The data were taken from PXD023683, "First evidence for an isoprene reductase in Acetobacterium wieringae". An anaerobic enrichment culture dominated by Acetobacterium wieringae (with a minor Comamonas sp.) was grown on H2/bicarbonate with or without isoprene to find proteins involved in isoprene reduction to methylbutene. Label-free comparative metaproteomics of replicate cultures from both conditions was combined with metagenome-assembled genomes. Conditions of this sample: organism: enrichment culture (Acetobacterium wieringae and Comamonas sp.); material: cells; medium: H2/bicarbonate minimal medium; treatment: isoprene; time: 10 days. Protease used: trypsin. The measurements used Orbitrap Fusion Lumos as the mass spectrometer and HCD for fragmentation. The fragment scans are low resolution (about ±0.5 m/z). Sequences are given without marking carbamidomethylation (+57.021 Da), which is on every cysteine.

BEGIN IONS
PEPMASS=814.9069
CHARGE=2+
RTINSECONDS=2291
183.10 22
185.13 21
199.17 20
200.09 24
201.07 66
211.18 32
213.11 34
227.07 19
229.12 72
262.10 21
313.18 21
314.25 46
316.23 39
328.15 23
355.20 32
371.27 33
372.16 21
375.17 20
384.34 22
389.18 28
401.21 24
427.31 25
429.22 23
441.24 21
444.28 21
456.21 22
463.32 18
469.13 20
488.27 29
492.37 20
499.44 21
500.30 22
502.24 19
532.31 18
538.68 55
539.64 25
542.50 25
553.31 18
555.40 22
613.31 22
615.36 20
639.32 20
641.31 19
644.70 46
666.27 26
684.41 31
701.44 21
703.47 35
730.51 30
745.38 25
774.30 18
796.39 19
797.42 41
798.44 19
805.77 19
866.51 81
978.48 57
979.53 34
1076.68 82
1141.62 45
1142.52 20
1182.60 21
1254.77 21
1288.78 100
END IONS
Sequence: LFNLYGFDNTPTAR, fairly confident, 90%
Formula: C75H109N19O22
Monoisotopic mass: 1627.7995 Da
Explained intensity: 17%
Bonds covered: 5 of 13
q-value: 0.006
Precursor neutral mass: 1627.799 Da
Stretches of unproven order: L1-N3, G6-F7, D8-T10, P11-R14
Fragment ions: b3 375.17; y4-NH3 427.31; y4 444.28; b4 488.27; y6-H2O 641.31; y7 774.30; p-H2O^2 805.77; y9 978.48; y9 iso1 979.53; y10 1141.62; y10 iso1 1142.52; y11 1254.77